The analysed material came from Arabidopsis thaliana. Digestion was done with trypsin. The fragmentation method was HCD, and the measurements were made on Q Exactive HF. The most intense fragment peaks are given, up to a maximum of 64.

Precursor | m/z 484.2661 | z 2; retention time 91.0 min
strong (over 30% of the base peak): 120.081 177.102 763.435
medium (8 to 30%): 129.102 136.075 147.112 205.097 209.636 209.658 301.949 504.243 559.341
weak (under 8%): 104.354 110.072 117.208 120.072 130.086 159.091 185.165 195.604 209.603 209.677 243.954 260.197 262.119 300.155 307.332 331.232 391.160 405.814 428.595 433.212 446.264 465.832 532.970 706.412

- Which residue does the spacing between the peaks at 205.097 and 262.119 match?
  For a gap of 57.022, the match is glycine (G), with residue mass 57.021.

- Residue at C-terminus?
  Lysine [K].

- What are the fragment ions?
  120.081 → imm F
129.102 → y1-H2O
130.086 → y1-NH3
147.112 → y1
177.102 → a2
205.097 → b2
260.197 → y2
262.119 → b3
300.155 → internal IDA
331.232 → y3
446.264 → y4
559.341 → y5
706.412 → y6
763.435 → y7

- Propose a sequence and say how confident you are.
  #1 GFGFIDAIK 0.99